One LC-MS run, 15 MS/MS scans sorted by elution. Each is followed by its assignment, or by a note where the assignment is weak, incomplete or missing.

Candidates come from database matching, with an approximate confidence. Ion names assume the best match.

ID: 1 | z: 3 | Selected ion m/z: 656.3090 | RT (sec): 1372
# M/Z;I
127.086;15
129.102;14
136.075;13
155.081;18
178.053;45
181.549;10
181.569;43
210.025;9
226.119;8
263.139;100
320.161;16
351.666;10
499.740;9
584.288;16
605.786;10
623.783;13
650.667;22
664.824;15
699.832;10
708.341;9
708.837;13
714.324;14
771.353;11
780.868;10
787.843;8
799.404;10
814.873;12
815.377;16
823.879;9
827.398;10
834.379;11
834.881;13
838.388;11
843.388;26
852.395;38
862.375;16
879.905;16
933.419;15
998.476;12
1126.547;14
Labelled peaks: 263.139 (y(2)), 320.161 (y(3)), 998.476 (b(8)), 499.740 (b(8)^2), 1126.547 (b(9)), 664.824 (b(11)^2), 708.341 (b(12)^2), 823.879 (b(15)^2), 852.395 (b(16)^2), 605.786 (b(10)-NH3^2), 699.832 (b(12)-NH3^2), 771.353 (b(14)-H2O^2), 814.873 (b(15)-H2O^2), 815.377 (b(15)-NH3^2), 843.388 (b(16)-H2O^2), 127.086 (int. GP-CO), 155.081 (int. GP), 708.837 (b(12)^2 isotope)
Plausible peptides:
1. KC[+57.0215]ERHTSVQTTSSGSGPF selected as M+1 | 0.90
Organism: Homo sapiens | Stretches of unproven order: K1-V8, S13-S15, P17-F18

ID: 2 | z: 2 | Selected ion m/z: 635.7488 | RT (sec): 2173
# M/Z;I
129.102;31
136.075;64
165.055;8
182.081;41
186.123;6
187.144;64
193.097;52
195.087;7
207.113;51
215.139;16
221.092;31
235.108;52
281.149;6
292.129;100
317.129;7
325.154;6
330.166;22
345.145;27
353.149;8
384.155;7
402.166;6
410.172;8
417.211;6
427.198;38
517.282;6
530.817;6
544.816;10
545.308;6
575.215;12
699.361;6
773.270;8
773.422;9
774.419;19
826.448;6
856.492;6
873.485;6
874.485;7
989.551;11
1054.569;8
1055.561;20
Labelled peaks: 182.081 (y(1)), 773.270 (b(6)), 136.075 (Imm-Y)
Plausible peptides:
1. C[+57.0215]HTQMDVTDY selected as M+1 | 0.50

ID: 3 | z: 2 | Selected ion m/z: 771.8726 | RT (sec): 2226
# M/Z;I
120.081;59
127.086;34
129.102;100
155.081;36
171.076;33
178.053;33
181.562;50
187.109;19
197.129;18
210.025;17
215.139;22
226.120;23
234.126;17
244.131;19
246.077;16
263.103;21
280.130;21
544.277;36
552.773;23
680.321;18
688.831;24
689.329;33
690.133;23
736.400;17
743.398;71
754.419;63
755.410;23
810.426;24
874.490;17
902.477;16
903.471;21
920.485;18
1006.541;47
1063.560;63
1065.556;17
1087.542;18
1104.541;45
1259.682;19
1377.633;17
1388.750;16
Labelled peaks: 280.130 (y(2)), 755.410 (b(6)), 902.477 (b(7)), 1104.541 (b(9)), 552.773 (b(9)^2), 688.831 (b(12)^2), 263.103 (y(2)-NH3), 680.321 (b(12)-NH3^2), 215.139 (a(2)), 874.490 (a(7)), 120.081 (Imm-F), 689.329 (b(12)^2 isotope)
Plausible peptides:
1. ELRKNNFSDTGNF selected as M+1 | 0.90
Organism: Homo sapiens | Stretches of unproven order: E1-N6, S8-D9, T10-G11

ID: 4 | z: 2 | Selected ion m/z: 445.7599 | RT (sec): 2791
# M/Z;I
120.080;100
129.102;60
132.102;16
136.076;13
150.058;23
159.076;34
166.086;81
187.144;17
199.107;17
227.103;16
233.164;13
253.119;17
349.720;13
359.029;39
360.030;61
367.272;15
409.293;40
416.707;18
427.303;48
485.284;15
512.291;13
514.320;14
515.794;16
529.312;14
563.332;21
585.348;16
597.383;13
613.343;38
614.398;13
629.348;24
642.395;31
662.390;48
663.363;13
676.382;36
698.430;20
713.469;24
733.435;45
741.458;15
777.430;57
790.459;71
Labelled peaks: 150.058 (y(1)), 676.382 (y(6)), 777.430 (y(7)), 741.458 (b(7)), 514.320 (y(4)-H2O), 187.144 (a(2)), 713.469 (a(7))
Plausible peptides:
1. LTSGLRIM | 0.50
2. ITSRIAVM | 0.20
Another sequence also explains some of the peaks.

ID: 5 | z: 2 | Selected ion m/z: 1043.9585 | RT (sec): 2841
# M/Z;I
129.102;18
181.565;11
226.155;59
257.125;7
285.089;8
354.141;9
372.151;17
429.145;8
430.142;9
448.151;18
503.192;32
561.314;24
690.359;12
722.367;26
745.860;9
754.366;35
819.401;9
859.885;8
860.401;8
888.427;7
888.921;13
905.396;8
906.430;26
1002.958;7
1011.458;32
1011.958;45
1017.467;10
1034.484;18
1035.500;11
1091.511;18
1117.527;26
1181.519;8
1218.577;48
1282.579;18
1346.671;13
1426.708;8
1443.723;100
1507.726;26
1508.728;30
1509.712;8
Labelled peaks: 561.314 (y(4)), 690.359 (y(5)), 819.401 (y(6)), 906.430 (y(7)), 1034.484 (y(8)), 1181.519 (y(9)), 1282.579 (y(10)), 1507.726 (y(12)), 754.366 (y(12)^2), 448.151 (b(5)), 905.396 (b(9)), 888.427 (y(7)-H2O), 1017.467 (y(8)-NH3), 1117.527 (y(9)-CH4SO), 1218.577 (y(10)-CH4SO), 1346.671 (y(11)-CH4SO), 1443.723 (y(12)-CH4SO), 722.367 (y(12)-CH4SO^2), 745.860 (y(12)-NH3^2), 430.142 (b(5)-H2O), 1011.458 (p-CH4SO^2), 1011.958 (p-CH4SO^2 isotope), 1508.728 (y(12) isotope)
Plausible peptides:
1. MDGSGMPKTM[+15.9949]QSEETRVW selected as M+1 | 0.99
Organism: Homo sapiens | Stretches of unproven order: M1-G5, P7-K8, T15-W18

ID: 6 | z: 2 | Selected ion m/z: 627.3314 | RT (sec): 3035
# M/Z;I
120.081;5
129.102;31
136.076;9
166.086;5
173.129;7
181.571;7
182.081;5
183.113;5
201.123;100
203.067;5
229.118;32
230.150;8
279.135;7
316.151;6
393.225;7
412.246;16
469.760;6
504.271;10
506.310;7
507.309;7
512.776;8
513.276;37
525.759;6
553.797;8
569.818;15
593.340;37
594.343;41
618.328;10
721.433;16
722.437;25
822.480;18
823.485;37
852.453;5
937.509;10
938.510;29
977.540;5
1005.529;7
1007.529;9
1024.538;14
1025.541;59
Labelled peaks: 166.086 (y(1)), 393.225 (y(3)), 506.310 (y(4)), 593.340 (y(5)), 721.433 (y(6)), 822.480 (y(7)), 937.509 (y(8)), 1024.538 (y(9)), 512.776 (y(9)^2), 229.118 (b(2)), 316.151 (b(3)), 201.123 (a(2)), 203.067 (int. SD), 230.150 (int. TK), 120.081 (Imm-F), 507.309 (y(4) isotope), 513.276 (y(9)^2 isotope), 594.343 (y(5) isotope), 722.437 (y(6) isotope), 823.485 (y(7) isotope), 938.510 (y(8) isotope), 1025.541 (y(9) isotope)
Plausible peptides:
1. DLSDTKSIRAF selected as M+1 | 0.99
Stretches of unproven order: D1-L2, R9-A10

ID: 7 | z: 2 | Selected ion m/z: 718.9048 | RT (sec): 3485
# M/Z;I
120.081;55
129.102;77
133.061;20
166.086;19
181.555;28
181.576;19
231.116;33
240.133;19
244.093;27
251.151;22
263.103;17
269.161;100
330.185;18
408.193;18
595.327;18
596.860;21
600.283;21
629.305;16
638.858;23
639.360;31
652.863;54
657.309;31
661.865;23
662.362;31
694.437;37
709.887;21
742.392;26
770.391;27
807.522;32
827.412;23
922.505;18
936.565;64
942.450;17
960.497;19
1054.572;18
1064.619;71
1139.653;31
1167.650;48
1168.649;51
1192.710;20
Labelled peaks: 269.161 (y(2)), 694.437 (y(6)), 807.522 (y(7)), 936.565 (y(8)), 1064.619 (y(9)), 1192.710 (y(10)), 596.860 (y(10)^2), 244.093 (b(2)), 1054.572 (b(9)), 1167.650 (b(10)), 652.863 (b(11)^2), 251.151 (y(2)-H2O), 1139.653 (a(10)), 709.887 (p-NH3^2), 1168.649 (b(10) isotope)
Plausible peptides:
1. DQKQELGRVIHL selected as M+1 | 0.99
Organism: Homo sapiens | Stretches of unproven order: D1-Q2, G7-V9

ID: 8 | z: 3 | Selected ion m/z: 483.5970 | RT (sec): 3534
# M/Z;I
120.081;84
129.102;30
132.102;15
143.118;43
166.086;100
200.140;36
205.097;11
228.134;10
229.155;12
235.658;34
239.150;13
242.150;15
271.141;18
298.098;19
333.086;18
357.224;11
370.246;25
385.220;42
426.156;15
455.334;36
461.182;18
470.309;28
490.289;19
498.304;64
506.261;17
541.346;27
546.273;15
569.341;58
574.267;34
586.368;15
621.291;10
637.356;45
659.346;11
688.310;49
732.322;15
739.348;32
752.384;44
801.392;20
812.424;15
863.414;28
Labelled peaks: 132.102 (y(1)), 490.289 (y(4)), 637.356 (y(5)), 752.384 (y(6)), 385.220 (b(3)), 498.304 (b(4)), 569.341 (b(5)), 812.424 (b(7)), 659.346 (b(11)^2), 863.414 (y(7)-NH3), 239.150 (b(2)-NH3), 120.081 (b(2)-NH3^2), 357.224 (a(3)), 470.309 (a(4)), 541.346 (a(5)), 506.261 (int. DFK[+14.0157]T)
Plausible peptides:
1. VREIAQDFK[+14.0157]TDL | 0.70
2. VREIAQDFKTD[+14.0157]L | 0.20
Too few site-determining ions to place the modification firmly.

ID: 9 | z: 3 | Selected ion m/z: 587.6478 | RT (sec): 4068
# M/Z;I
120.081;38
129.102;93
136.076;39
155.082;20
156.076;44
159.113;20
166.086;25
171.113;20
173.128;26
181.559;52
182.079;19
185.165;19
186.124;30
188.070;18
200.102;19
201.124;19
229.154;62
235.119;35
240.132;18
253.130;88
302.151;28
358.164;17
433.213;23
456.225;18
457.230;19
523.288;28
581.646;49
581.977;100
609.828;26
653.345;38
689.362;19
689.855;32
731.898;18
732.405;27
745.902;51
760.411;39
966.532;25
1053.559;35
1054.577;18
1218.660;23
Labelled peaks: 156.076 (y(1)), 253.130 (y(2)), 1218.660 (y(10)), 609.828 (y(10)^2), 653.345 (y(11)^2), 745.902 (y(13)^2), 200.102 (b(2)), 235.119 (y(2)-H2O), 689.362 (b(13)-H2O^2), 689.855 (b(13)-NH3^2), 581.646 (p-H2O^3), 581.977 (p-NH3^3), 358.164 (int. EDL)
Plausible peptides:
1. QAAGKSPEDLERLLPH | 0.90
Organism: Homo sapiens | Stretches of unproven order: Q1-A2, G4-K5, P7-L14

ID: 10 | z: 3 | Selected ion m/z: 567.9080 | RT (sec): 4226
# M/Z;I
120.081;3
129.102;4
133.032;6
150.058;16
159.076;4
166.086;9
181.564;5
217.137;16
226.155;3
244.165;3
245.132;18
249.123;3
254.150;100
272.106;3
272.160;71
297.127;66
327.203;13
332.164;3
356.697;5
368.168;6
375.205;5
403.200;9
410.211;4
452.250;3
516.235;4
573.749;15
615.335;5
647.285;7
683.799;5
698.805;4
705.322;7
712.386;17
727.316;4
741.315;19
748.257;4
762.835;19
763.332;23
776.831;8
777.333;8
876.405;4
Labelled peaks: 150.058 (y(1)), 516.235 (b(8)^2), 573.749 (b(9)^2), 647.285 (b(10)^2), 741.315 (b(12)^2), 776.831 (b(13)^2), 120.081 (Imm-F), 777.333 (b(13)^2 isotope)
Plausible peptides:
1. DWDRTSRNDFMGAM | 0.90
Organism: Homo sapiens | Stretches of unproven order: D1-N8, M11-G12

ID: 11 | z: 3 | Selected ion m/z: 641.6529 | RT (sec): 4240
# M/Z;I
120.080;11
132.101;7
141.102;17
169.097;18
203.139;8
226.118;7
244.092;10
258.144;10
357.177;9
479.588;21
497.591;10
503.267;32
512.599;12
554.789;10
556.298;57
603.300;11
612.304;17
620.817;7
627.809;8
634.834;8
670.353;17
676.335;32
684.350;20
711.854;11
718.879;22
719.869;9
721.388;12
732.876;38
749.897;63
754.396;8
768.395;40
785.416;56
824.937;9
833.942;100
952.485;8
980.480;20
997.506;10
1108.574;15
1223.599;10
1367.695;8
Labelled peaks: -
Plausible peptides: no reliable match

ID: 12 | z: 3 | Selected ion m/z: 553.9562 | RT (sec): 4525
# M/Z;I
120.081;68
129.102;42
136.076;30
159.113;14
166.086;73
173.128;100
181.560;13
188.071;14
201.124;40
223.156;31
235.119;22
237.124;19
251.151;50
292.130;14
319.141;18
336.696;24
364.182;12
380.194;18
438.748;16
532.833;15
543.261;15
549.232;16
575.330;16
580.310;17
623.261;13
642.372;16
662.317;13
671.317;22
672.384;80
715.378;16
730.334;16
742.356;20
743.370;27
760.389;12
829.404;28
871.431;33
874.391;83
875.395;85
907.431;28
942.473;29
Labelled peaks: 575.330 (y(4)), 672.384 (y(5)), 336.696 (y(5)^2), 874.391 (b(8)), 543.261 (y(9)-NH3^2), 159.113 (a(2)), 875.395 (b(8) isotope)
Plausible peptides:
1. SVDRVSDDIPIRTW selected as M+1 | 0.60

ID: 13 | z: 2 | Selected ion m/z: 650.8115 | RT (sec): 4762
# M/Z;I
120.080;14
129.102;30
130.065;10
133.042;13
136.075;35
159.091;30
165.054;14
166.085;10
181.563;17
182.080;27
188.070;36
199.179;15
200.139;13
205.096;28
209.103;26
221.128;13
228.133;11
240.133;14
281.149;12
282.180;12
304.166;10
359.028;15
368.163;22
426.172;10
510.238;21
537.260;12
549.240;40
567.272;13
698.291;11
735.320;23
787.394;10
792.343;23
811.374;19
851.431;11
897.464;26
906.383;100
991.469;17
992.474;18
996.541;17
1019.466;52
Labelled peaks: 182.080 (y(1)), 281.149 (y(2)), 209.103 (b(2)), 549.240 (b(6)), 735.320 (b(7)), 368.163 (b(7)^2), 792.343 (b(8)), 906.383 (b(9)), 1019.466 (b(10)), 510.238 (b(10)^2), 991.469 (a(10)), 200.139 (int. NL-CO), 228.133 (int. NL), 136.075 (Imm-Y), 159.091 (Imm-W), 992.474 (a(10) isotope)
Plausible peptides:
1. HAPDAGWGNLVY selected as M+1 | 0.99
Organism: Homo sapiens | Stretches of unproven order: H1-A2, P3-G6

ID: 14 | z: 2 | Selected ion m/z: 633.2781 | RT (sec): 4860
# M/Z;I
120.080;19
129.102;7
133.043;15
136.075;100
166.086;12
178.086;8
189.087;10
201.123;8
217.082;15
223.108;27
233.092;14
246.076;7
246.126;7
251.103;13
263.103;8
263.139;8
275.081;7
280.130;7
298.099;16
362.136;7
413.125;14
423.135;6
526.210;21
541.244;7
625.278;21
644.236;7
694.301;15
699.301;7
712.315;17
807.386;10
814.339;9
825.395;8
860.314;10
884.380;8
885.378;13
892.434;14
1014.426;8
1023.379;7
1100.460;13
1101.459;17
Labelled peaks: 166.086 (y(1)), 280.130 (y(2)), 298.099 (b(2)), 413.125 (b(3)), 526.210 (b(4)), 625.278 (b(5)), 712.315 (b(6)), 825.395 (b(7)), 263.103 (y(2)-NH3), 423.135 (y(3)-NH3), 694.301 (b(6)-H2O), 807.386 (b(7)-H2O), 133.043 (a(1)), 120.080 (Imm-F)
Plausible peptides:
1. C[+57.0215]HDLVSLC[+57.0215]NF selected as M+1 | 0.99
Organism: Homo sapiens | Stretches of unproven order: C1-H2

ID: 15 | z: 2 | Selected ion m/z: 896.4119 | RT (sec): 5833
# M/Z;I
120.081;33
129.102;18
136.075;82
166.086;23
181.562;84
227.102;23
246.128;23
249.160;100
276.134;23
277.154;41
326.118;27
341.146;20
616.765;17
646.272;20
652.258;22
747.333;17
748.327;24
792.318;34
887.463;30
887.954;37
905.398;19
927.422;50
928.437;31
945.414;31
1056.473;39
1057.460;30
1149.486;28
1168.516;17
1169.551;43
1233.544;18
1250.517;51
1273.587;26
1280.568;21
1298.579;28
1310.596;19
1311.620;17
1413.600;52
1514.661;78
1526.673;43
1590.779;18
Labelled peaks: 166.086 (y(1)), 927.422 (y(7)), 1056.473 (y(8)), 1169.551 (y(9)), 1298.579 (y(10)), 1413.600 (y(11)), 1514.661 (y(12)), 277.154 (b(2)), 1526.673 (b(12)), 1280.568 (y(10)-H2O), 249.160 (a(2)), 120.081 (Imm-F), 136.075 (Imm-Y)
Plausible peptides:
1. IYTDELEFREDDVF selected as M+1 | 0.99
Organism: Homo sapiens | Stretches of unproven order: I1-Y2, F8-D12

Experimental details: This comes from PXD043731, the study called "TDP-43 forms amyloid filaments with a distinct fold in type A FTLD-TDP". The sample was sourced from Homo sapiens. Digested with chymotrypsin. The peptide ions were fragmented by HCD; the mass spectrometer was Orbitrap Eclipse.